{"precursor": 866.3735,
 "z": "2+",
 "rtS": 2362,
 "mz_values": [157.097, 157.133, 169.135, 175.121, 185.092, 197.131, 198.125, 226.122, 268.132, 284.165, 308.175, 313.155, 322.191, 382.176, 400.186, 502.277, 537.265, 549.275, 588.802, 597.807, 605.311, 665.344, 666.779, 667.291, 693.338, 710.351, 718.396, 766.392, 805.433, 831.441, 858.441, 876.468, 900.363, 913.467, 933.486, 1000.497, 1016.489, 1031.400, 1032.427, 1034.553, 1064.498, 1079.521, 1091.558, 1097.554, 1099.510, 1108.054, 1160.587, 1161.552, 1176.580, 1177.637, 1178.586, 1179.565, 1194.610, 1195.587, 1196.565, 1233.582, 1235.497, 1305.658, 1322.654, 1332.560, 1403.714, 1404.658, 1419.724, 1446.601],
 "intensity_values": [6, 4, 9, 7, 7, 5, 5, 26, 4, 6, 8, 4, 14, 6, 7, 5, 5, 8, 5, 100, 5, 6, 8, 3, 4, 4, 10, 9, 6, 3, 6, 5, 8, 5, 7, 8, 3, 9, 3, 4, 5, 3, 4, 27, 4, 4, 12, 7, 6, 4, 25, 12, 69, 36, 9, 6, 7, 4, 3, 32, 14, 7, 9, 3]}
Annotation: y1+ +R 175.121; y2+ +F 322.191; y7+ 900.363; y8+ +M 1031.400; y10+ +GF 1235.497; y11+ +P 1332.560; y11++ 666.779; y12+ +N 1446.601; b2+ +SP 185.092; b4+ +TN 400.186; b3-H2O+ 268.132; b4-H2O+ 382.176; a2+ 157.097
Best hit: SPTNPGFMTC(+57.02)SDDFR - 99%
Elemental formula: C72H106N20O26S2 | Calculated monoisotopic mass: 1730.7029 Da | Share of listed intensity explained: 18% | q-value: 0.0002 | Protein's organism: Homo sapiens | Precursor neutral mass: 1730.732 Da

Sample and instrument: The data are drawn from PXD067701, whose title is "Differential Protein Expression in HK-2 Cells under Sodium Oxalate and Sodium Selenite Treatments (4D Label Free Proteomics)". Material from Homo sapiens was analysed. Peptides were generated by digestion with trypsin. For these measurements the instrument was Q Exactive and fragmentation was done by HCD.